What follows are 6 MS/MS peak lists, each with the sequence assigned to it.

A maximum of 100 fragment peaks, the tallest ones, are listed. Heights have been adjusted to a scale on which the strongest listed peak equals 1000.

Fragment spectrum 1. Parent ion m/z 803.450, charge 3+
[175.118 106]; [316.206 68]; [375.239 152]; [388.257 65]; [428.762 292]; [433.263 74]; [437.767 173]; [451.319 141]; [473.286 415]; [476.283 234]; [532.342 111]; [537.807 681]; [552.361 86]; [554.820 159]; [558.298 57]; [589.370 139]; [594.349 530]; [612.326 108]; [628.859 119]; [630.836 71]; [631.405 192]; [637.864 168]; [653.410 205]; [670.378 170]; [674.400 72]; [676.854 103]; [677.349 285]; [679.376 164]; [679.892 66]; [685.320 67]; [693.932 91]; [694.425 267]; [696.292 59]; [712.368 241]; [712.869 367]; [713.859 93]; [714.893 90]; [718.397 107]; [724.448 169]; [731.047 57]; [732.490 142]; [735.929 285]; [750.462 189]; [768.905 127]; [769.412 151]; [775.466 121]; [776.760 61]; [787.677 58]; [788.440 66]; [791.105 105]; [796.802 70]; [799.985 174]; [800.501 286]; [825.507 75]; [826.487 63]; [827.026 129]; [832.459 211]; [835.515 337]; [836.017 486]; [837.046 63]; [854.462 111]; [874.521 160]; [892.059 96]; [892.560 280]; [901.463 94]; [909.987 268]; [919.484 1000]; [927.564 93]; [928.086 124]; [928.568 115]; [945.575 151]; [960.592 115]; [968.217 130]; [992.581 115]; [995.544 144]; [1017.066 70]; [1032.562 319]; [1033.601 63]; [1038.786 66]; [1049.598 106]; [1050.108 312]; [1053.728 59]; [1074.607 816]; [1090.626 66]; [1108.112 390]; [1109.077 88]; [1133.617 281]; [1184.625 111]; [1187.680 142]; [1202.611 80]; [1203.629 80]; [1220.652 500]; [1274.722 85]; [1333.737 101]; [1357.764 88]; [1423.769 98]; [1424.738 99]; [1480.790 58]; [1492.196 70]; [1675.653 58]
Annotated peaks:
| m/z | ion |
|---|---|
| 175.12 | y1 |
| 375.24 | y3 |
| 476.28 | y4 |
| 589.37 | y5 |
| 718.40 | y6 |
| 832.46 | y7 |
| 919.48 | y8 |
| 1032.56 | y9 |
| 1133.62 | y10 |
| 1220.65 | y11 |
| 1333.74 | y12 |
| 433.26 | b1 |
| 775.47 | b5 |
| 874.52 | b6 |
| 945.58 | b7 |
| 1074.61 | b8 |
| 1187.68 | b9 |
| 1274.72 | b10 |
| 901.46 | y8-H2O |
| 558.30 | y10-H2O²⁺ |
| 1203.63 | y11-NH3 |
| 927.56 | b7-H2O |
| 1357.76 | b11-H2O |
| 928.57 | b7-H2O M+1 |
ID: (+304.21)-QLGATVAEISTLSNELTTVR as its M+1 isotope (confident)
Modifications: an iTRAQ 8-plex tag on the N-terminus; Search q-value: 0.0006; Protein's organism: Phaeodactylum tricornutum; Neutral mass: 2407.328 Da (M+1 peak)

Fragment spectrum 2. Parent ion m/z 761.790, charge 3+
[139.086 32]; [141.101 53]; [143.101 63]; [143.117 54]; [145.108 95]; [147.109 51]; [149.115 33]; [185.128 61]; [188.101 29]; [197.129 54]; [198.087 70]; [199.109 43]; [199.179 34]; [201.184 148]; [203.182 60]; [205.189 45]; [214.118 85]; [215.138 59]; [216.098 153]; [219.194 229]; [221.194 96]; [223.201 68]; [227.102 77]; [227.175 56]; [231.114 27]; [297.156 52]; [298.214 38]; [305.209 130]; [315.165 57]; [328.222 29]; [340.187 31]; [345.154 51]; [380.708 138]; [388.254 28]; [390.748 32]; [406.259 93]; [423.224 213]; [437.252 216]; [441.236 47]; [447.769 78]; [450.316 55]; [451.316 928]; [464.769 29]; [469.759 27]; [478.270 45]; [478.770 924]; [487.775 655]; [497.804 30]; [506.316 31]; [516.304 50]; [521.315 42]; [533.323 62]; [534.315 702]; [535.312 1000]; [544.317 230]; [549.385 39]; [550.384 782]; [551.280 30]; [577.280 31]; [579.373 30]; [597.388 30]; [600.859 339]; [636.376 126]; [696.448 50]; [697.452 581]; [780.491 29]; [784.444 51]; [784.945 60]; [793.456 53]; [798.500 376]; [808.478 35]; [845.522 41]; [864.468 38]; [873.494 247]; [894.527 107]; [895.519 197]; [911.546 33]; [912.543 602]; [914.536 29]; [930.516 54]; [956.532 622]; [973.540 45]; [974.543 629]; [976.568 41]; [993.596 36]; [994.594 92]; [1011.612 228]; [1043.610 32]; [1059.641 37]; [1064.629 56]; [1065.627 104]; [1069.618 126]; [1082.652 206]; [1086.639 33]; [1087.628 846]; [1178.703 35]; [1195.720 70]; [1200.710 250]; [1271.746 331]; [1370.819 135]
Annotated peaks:
| m/z | ion |
|---|---|
| 451.32 | y1 |
| 550.38 | y2 |
| 697.45 | y3 |
| 798.50 | y4 |
| 912.54 | y5 |
| 1011.61 | y6 |
| 1082.65 | y7 |
| 1195.72 | y8 |
| 406.26 | b1 |
| 534.32 | b2 |
| 873.49 | b5 |
| 974.54 | b6 |
| 1087.63 | b7 |
| 1200.71 | b8 |
| 1271.75 | b9 |
| 1370.82 | b10 |
| 780.49 | y4-H2O |
| 390.75 | y4-H2O²⁺ |
| 894.53 | y5-H2O |
| 895.52 | y5-NH3 |
| 447.77 | y5-H2O²⁺ |
| 993.60 | y6-H2O |
| 1064.63 | y7-H2O |
| 1065.63 | y7-NH3 |
| 1178.70 | y8-NH3 |
| 516.30 | b2-H2O |
| 956.53 | b6-H2O |
| 1069.62 | b7-H2O |
| 185.13 | internal-LA |
| 188.10 | internal-NT-CO |
| 197.13 | internal-LT-H2O |
| 198.09 | internal-NT-H2O |
| 199.11 | internal-PE-CO |
| 199.18 | internal-LL-CO |
| 214.12 | internal-VN |
| 215.14 | internal-LT |
| 216.10 | internal-NT |
| 227.10 | internal-PE |
| 227.18 | internal-LL |
| 297.16 | internal-VNT-H2O |
| 298.21 | internal-LLA |
| 315.17 | internal-VNT |
| 328.22 | internal-LTL |
| 340.19 | internal-PEL |
| 441.24 | internal-PELT |
| 305.21 | intact tag |
| 994.59 | y6-H2O M+1 |
ID: (+304.21)-TQPELTLLAVNTFVK(+304.21) as its M+1 isotope (confident)
Modifications: an iTRAQ 8-plex tag on the N-terminus and an iTRAQ 8-plex tag on K15; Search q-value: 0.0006; Protein's organism: Phaeodactylum tricornutum; Neutral mass: 2282.348 Da (M+1 peak)

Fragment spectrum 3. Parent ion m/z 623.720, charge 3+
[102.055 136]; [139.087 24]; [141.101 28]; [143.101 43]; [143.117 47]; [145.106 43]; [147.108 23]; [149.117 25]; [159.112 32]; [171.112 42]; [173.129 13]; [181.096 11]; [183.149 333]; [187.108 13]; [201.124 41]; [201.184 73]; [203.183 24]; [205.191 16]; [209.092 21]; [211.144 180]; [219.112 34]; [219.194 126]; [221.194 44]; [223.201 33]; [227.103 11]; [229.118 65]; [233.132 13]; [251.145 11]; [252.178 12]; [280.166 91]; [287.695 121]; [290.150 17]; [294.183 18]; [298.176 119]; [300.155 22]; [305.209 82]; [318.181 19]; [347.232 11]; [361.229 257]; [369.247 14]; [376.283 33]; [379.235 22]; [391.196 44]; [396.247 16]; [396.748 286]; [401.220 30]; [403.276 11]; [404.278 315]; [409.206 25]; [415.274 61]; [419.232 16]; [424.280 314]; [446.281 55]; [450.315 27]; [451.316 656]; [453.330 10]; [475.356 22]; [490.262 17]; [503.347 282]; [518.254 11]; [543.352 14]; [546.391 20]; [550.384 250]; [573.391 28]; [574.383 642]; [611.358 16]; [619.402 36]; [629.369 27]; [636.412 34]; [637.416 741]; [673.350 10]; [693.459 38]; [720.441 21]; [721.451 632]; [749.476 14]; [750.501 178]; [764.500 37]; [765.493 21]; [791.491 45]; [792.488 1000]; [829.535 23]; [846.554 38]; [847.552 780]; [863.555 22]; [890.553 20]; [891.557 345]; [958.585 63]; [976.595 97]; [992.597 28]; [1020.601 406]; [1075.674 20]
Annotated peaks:
| m/z | ion |
|---|---|
| 451.32 | y1 |
| 550.38 | y2 |
| 637.42 | y3 |
| 750.50 | y4 |
| 847.55 | y5 |
| 424.28 | y5²⁺ |
| 976.60 | y6 |
| 404.28 | b1 |
| 503.35 | b2 |
| 574.38 | b3 |
| 721.45 | b4 |
| 792.49 | b5 |
| 891.56 | b6 |
| 1020.60 | b7 |
| 619.40 | y3-H2O |
| 829.54 | y5-H2O |
| 415.27 | y5-H2O²⁺ |
| 958.59 | y6-H2O |
| 376.28 | a1 |
| 475.36 | a2 |
| 546.39 | a3 |
| 693.46 | a4 |
| 143.12 | internal-VA-CO |
| 159.11 | internal-SV-CO |
| 171.11 | internal-VA |
| 173.13 | internal-LS-CO |
| 183.15 | internal-PL-CO |
| 187.11 | internal-SV |
| 201.12 | internal-LS |
| 209.09 | internal-EP-H2O |
| 211.14 | internal-PL |
| 219.11 | internal-AF |
| 227.10 | internal-EP |
| 229.12 | internal-VE |
| 280.17 | internal-PLS-H2O |
| 290.15 | internal-AFA |
| 298.18 | internal-PLS |
| 300.16 | internal-AVE |
| 318.18 | internal-VAF |
| 102.06 | E immonium |
| 305.21 | intact tag |
ID: (+304.21)-VVAFAVEPLSVK(+304.21) as its M+2 isotope (confident)
Modifications: an iTRAQ 8-plex tag on the N-terminus and an iTRAQ 8-plex tag on K12; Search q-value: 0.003; Protein's organism: Phaeodactylum tricornutum; Neutral mass: 1868.138 Da (M+2 peak)

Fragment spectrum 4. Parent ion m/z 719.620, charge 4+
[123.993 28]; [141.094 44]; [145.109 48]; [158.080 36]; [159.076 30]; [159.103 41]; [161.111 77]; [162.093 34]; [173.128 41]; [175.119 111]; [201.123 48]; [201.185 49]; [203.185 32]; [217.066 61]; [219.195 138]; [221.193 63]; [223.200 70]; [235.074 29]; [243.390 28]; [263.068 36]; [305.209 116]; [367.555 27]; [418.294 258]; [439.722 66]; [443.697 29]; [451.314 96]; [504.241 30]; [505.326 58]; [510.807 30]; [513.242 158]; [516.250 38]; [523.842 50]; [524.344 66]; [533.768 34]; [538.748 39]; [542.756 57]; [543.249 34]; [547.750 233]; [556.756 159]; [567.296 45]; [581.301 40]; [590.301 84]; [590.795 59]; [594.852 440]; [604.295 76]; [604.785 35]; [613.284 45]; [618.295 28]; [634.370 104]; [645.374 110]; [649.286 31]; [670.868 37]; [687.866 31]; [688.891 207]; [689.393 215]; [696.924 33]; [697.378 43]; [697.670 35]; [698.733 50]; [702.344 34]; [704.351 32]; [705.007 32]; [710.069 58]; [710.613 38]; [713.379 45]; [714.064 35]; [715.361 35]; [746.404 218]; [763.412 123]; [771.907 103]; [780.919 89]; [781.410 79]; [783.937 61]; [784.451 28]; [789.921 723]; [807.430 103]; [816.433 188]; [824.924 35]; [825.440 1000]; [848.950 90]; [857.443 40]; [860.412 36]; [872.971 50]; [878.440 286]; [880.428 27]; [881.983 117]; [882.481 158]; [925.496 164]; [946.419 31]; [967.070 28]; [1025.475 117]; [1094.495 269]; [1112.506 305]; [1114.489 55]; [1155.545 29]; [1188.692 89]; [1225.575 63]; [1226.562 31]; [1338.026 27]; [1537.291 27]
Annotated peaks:
| m/z | ion |
|---|---|
| 175.12 | y1 |
| 510.81 | y6²⁺ |
| 1188.69 | y8 |
| 594.85 | y8²⁺ |
| 645.37 | y9²⁺ |
| 688.89 | y10²⁺ |
| 746.40 | y11²⁺ |
| 789.92 | y12²⁺ |
| 825.44 | y13²⁺ |
| 881.98 | y14²⁺ |
| 925.50 | y15²⁺ |
| 418.29 | b1 |
| 505.33 | b2 |
| 634.37 | b3 |
| 763.41 | b4 |
| 878.44 | b5 |
| 1025.48 | b6 |
| 1112.51 | b7 |
| 780.92 | y12-H2O²⁺ |
| 781.41 | y12-NH3²⁺ |
| 816.43 | y13-H2O²⁺ |
| 872.97 | y14-H2O²⁺ |
| 1094.50 | b7-H2O |
| 159.08 | internal-AS |
| 173.13 | internal-SL-CO |
| 201.12 | internal-SL |
| 235.07 | internal-M(+15.99)S |
| 263.07 | internal-DM(+15.99) |
| 305.21 | intact tag |
| 689.39 | y10²⁺ M+1 |
| 882.48 | y14²⁺ M+1 |
ID: (+304.21)-LSEEDM(+15.99)SLASDSTPAANK(+304.21)IDR as its M+1 isotope (confident)
Modifications: an iTRAQ 8-plex tag on the N-terminus, oxidation on M6 and an iTRAQ 8-plex tag on K18; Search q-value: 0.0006; Protein's organism: Phaeodactylum tricornutum; Neutral mass: 2874.451 Da (M+1 peak)

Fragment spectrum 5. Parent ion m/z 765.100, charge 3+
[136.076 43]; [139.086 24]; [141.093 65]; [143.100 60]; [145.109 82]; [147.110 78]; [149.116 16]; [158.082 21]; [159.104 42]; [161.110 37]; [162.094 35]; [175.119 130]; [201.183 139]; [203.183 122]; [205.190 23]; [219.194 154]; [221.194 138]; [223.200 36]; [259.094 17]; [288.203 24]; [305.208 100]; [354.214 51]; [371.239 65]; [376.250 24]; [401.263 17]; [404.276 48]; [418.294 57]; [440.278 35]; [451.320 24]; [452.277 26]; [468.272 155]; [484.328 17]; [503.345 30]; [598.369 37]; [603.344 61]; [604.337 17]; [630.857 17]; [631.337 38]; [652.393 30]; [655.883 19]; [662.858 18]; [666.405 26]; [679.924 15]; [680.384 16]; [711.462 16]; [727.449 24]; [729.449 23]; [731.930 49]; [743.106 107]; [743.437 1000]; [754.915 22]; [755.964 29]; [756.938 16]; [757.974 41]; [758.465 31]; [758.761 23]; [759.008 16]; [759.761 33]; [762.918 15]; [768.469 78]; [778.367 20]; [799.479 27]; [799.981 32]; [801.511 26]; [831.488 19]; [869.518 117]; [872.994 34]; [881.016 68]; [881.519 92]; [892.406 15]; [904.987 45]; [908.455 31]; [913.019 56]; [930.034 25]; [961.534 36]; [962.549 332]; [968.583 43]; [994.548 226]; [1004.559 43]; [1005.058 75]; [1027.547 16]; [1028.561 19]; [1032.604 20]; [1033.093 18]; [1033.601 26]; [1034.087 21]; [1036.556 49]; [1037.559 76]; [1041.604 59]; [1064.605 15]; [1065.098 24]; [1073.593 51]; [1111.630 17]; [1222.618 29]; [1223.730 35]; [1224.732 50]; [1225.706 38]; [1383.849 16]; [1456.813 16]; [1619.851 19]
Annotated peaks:
| m/z | ion |
|---|---|
| 175.12 | y1 |
| 371.24 | y3 |
| 484.33 | y4 |
| 598.37 | y5 |
| 711.46 | y6 |
| 768.47 | y7 |
| 869.52 | y8 |
| 968.58 | y9 |
| 729.45 | y11²⁺ |
| 757.97 | y12²⁺ |
| 831.49 | y13²⁺ |
| 913.02 | y14²⁺ |
| 468.27 | b1 |
| 631.34 | b2 |
| 778.37 | b3 |
| 892.41 | b5 |
| 662.86 | b6²⁺ |
| 762.92 | b8²⁺ |
| 904.99 | b11²⁺ |
| 961.53 | b12²⁺ |
| 354.21 | y3-NH3 |
| 1383.85 | y10-NH3 |
| 881.02 | y14-CH4SO²⁺ |
| 440.28 | a1 |
| 603.34 | a2 |
| 743.44 | precursor-CH4SO³⁺ |
| 758.76 | precursor-H2O³⁺ |
| 136.08 | Y immonium |
| 881.52 | y14-CH4SO²⁺ M+1 |
ID: (+304.21)-YYM(+15.99)GGK(+304.21)VTGLNLPVR as its M+1 isotope (confident)
Modifications: an iTRAQ 8-plex tag on the N-terminus, oxidation on M3 and an iTRAQ 8-plex tag on K6; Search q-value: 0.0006; Protein's organism: Phaeodactylum tricornutum; Neutral mass: 2292.278 Da (M+1 peak)

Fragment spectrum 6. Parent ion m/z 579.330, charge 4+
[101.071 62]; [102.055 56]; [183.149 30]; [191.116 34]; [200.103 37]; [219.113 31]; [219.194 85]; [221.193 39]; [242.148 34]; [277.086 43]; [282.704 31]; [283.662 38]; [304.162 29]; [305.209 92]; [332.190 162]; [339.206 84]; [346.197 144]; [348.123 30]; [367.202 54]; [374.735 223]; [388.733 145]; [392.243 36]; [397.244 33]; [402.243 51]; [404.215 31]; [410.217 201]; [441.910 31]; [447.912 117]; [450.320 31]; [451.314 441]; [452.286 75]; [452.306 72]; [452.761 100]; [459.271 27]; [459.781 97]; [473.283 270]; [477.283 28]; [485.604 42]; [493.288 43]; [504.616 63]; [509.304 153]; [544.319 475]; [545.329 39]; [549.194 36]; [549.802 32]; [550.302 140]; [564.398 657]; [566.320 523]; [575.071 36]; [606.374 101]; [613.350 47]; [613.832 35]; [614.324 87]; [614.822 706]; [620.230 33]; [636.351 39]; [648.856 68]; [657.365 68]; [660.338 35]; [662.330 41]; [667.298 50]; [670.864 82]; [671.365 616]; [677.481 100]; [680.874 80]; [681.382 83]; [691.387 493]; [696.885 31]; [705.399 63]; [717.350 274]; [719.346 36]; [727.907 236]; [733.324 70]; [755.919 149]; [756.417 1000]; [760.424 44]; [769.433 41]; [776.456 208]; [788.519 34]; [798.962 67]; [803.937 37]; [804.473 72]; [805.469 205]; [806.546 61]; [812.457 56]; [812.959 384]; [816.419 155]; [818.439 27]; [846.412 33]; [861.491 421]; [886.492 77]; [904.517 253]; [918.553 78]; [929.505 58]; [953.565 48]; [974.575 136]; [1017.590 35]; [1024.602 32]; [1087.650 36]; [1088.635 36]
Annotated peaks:
| m/z | ion |
|---|---|
| 451.31 | y1 |
| 564.40 | y2 |
| 282.70 | y2²⁺ |
| 677.48 | y3 |
| 953.57 | y5 |
| 477.28 | y5²⁺ |
| 1024.60 | y6 |
| 613.35 | y8²⁺ |
| 648.86 | y9²⁺ |
| 705.40 | y10²⁺ |
| 769.43 | y11²⁺ |
| 452.29 | b1 |
| 509.30 | b2 |
| 566.32 | b3 |
| 776.46 | b5 |
| 904.52 | b6 |
| 1017.59 | b7 |
| 1088.64 | b8 |
| 788.52 | y4-H2O |
| 696.89 | y10-NH3²⁺ |
| 760.42 | y11-H2O²⁺ |
| 886.49 | b6-H2O |
| 348.12 | internal-AM(+15.99)E |
| 101.07 | Q immonium |
| 102.06 | E immonium |
| 305.21 | intact tag |
ID: (+304.21)-FGGPIQLASNAM(+15.99)EILK(+304.21) as its M+1 isotope (probable)
Modifications: an iTRAQ 8-plex tag on the N-terminus, oxidation on M12 and an iTRAQ 8-plex tag on K16; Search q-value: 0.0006; Protein's organism: Phaeodactylum tricornutum; Neutral mass: 2313.291 Da (M+1 peak)

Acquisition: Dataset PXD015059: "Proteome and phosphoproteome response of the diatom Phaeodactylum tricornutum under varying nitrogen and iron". The sample was taken from Phaeodactylum tricornutum. enzyme=trypsin. These spectra were measured on LTQ Orbitrap Velos.